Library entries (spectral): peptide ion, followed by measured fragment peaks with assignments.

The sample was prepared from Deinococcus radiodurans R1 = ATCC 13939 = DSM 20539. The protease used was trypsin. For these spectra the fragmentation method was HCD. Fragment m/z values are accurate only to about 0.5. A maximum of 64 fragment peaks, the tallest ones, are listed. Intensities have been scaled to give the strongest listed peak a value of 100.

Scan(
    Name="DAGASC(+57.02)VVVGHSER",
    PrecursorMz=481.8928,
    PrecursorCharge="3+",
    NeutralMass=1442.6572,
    masses=[129.2, 133.1, 136.1, 141.2, 144.3, 147.2, 159.2, 171.0, 173.2, 175.2, 187.2, 199.0, 201.1, 213.1, 215.2, 232.2, 233.3, 244.2, 248.2, 256.2, 272.3, 301.2, 315.1, 331.3, 347.2, 358.2, 373.6, 384.4, 391.3, 392.2, 396.1, 418.2, 430.2, 433.0, 446.3, 449.7, 457.2, 472.5, 473.5, 475.2, 514.4, 521.9, 528.4, 561.6, 565.2, 574.5, 585.3, 586.3, 629.5, 630.4, 632.5, 643.4, 684.5, 685.4, 686.6, 761.6, 762.4, 765.6, 783.6, 784.5, 790.6, 865.6, 882.6, 1042.6],
    heights=[33, 12, 11, 16, 6, 7, 100, 11, 25, 15, 47, 11, 8, 7, 10, 11, 7, 28, 17, 13, 7, 7, 7, 7, 13, 8, 7, 11, 9, 9, 7, 8, 8, 7, 8, 8, 7, 8, 9, 7, 17, 7, 15, 7, 13, 9, 58, 12, 17, 9, 10, 13, 62, 15, 8, 10, 7, 7, 70, 19, 8, 7, 23, 8],
    annotation=["", "", "", "", "", "", "a2", "", "", "y1", "b2", "", "", "", "", "", "", "b3", "", "", "", "", "b4", "b7^2+", "", "", "", "", "y3", "y7^2+", "", "", "b9^2+", "y8-H2O^2+", "", "", "", "", "", "", "", "y9^2+", "y4", "", "y10^2+", "", "y5", "y5 M+1", "y12^2+", "", "", "b7-H2O", "y6", "y6 M+1", "", "", "", "y7-H2O", "y7", "y7 M+1", "", "y8-NH3", "y8", "y9"]
)
Confidence: 0.99

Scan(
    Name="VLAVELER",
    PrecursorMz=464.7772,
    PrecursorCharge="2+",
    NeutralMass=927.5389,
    masses=[102.0, 110.2, 120.2, 129.2, 136.1, 138.2, 143.2, 147.1, 159.1, 171.1, 173.3, 175.2, 183.2, 184.4, 185.3, 199.3, 201.2, 203.1, 213.2, 235.1, 243.1, 253.2, 254.5, 269.6, 271.3, 282.2, 284.3, 285.1, 300.2, 301.2, 315.7, 317.3, 320.4, 325.3, 329.3, 330.1, 332.2, 343.1, 344.7, 358.4, 359.3, 360.3, 388.0, 389.4, 397.5, 400.2, 415.4, 417.4, 429.3, 431.4, 446.4, 447.3, 511.3, 528.4, 546.5, 547.6, 576.4, 617.0, 645.5, 702.6, 716.6, 717.6, 815.5, 829.6],
    heights=[4, 5, 15, 8, 4, 3, 11, 7, 4, 8, 4, 14, 3, 6, 51, 5, 7, 4, 34, 5, 7, 3, 3, 9, 3, 5, 8, 4, 6, 4, 5, 5, 4, 5, 4, 4, 4, 4, 5, 3, 4, 4, 4, 4, 4, 5, 3, 9, 5, 4, 13, 5, 4, 4, 14, 3, 4, 5, 26, 5, 100, 13, 9, 17],
    annotation=["", "", "", "", "", "", "", "", "", "", "", "y1", "", "", "a2", "", "", "", "b2", "", "", "", "", "", "", "", "b3", "", "", "", "", "", "", "", "", "", "", "", "", "", "", "", "", "", "", "", "", "y3", "", "", "", "", "", "y4-H2O", "y4", "y4 M+1", "", "", "y5", "", "y6", "y6 M+1", "", "y7"]
)
Confidence: 0.99

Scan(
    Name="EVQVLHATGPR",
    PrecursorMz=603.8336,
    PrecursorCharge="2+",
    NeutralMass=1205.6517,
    masses=[129.2, 130.1, 133.1, 136.2, 141.1, 147.2, 165.2, 173.2, 175.2, 183.2, 185.2, 200.1, 201.2, 202.3, 211.2, 215.3, 228.2, 229.2, 248.2, 256.2, 259.3, 265.2, 276.2, 288.3, 293.1, 312.1, 326.3, 329.3, 339.3, 341.3, 357.2, 405.4, 420.2, 422.2, 423.2, 430.3, 438.3, 456.3, 473.2, 481.0, 489.8, 498.3, 501.4, 502.2, 533.3, 539.6, 542.3, 551.4, 552.4, 569.3, 583.5, 595.1, 638.5, 639.4, 688.5, 707.5, 733.5, 751.5, 752.5, 850.6, 930.5, 961.7, 978.7, 979.8],
    heights=[50, 13, 13, 50, 57, 21, 11, 10, 9, 13, 10, 15, 55, 9, 20, 20, 23, 8, 12, 10, 11, 34, 10, 13, 19, 12, 10, 20, 45, 11, 60, 8, 14, 12, 13, 11, 16, 24, 10, 47, 26, 9, 37, 10, 9, 8, 8, 44, 8, 11, 12, 57, 97, 16, 8, 11, 15, 100, 16, 53, 8, 41, 50, 13],
    annotation=["", "", "", "", "", "", "", "", "y1", "", "", "", "a2", "", "b2-H2O", "", "", "b2", "", "", "", "", "", "", "", "", "", "y3 or a3", "b3-H2O", "", "b3", "", "", "", "", "y4", "b4-H2O", "b4", "", "", "", "", "y5", "y5 M+1", "", "y10^2+", "", "b5-H2O", "", "b5", "", "precursor-H2O^2+", "y6", "y6 M+1", "b6-H2O", "", "y7-H2O", "y7", "y7 M+1", "y8", "", "", "y9", "y9 M+1"]
)
Confidence: 0.99

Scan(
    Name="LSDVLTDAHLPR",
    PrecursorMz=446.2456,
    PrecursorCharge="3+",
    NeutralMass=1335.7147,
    masses=[125.2, 133.2, 149.0, 150.2, 155.1, 157.1, 167.2, 173.2, 175.2, 187.3, 199.3, 201.2, 203.1, 215.2, 223.2, 225.2, 253.3, 271.2, 272.2, 288.1, 302.2, 316.3, 318.3, 341.1, 342.2, 343.3, 350.2, 356.1, 359.1, 360.0, 361.1, 366.3, 368.3, 382.3, 385.3, 387.3, 405.3, 410.5, 415.2, 425.5, 428.3, 429.3, 430.3, 462.0, 489.4, 490.5, 506.3, 511.4, 522.5, 538.2, 588.5, 589.4, 593.5, 603.6, 612.4, 613.1, 665.6, 701.6, 708.5, 779.6, 809.6, 810.5, 904.6, 922.8],
    heights=[16, 24, 30, 16, 19, 14, 15, 41, 47, 45, 13, 28, 25, 36, 15, 14, 22, 13, 67, 23, 36, 24, 14, 24, 71, 15, 13, 14, 30, 89, 17, 14, 17, 14, 37, 15, 16, 15, 18, 19, 45, 47, 35, 48, 36, 16, 13, 15, 34, 15, 36, 14, 64, 18, 15, 18, 22, 13, 41, 28, 100, 36, 13, 54],
    annotation=["", "", "", "", "", "", "", "a2", "y1", "", "", "b2", "", "", "", "", "", "", "y2", "", "", "b3", "", "", "", "", "", "", "", "", "", "", "y3-NH3", "", "y3", "", "y7^2+", "", "", "", "", "", "", "y8^2+", "", "", "", "y9^2+", "y4", "", "", "", "y5", "", "y11^2+", "", "", "", "y6", "", "y7", "y7 M+1", "y8-H2O", "y8"]
)
Confidence: 0.99

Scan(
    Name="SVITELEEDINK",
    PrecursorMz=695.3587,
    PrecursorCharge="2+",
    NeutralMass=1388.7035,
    masses=[159.2, 169.2, 183.4, 185.3, 187.2, 197.1, 215.2, 225.2, 229.2, 231.2, 244.1, 255.2, 261.2, 269.3, 297.1, 300.4, 301.4, 318.3, 323.5, 325.2, 326.3, 327.5, 344.1, 345.3, 354.2, 358.1, 374.3, 383.3, 385.2, 399.2, 401.3, 413.3, 440.4, 455.1, 466.8, 473.5, 489.3, 490.1, 512.2, 513.4, 555.6, 580.5, 583.3, 593.4, 602.2, 618.5, 628.5, 631.1, 673.5, 677.4, 717.4, 747.5, 748.5, 829.7, 860.6, 861.6, 955.4, 989.7, 990.6, 1019.7, 1090.7, 1091.7, 1203.8, 1205.0],
    heights=[66, 8, 9, 9, 100, 15, 26, 9, 15, 10, 17, 10, 20, 12, 11, 27, 9, 14, 8, 9, 16, 9, 13, 8, 10, 9, 19, 17, 8, 15, 9, 9, 9, 12, 8, 11, 25, 10, 8, 8, 10, 11, 10, 9, 12, 28, 9, 11, 9, 27, 9, 33, 10, 15, 59, 8, 10, 43, 10, 10, 92, 17, 27, 11],
    annotation=["a2", "b2-H2O", "", "", "b2", "", "", "", "", "", "", "", "y2", "", "", "b3", "", "", "", "", "", "", "", "", "", "", "y3", "b4-H2O", "", "", "b4", "", "", "", "", "", "y4", "", "b5-H2O", "", "", "", "", "", "", "y5", "", "", "", "", "", "y6", "y6 M+1", "", "y7", "y7 M+1", "", "y8", "y8 M+1", "", "y9", "y9 M+1", "y10", "y10 M+1"]
)
Confidence: 0.99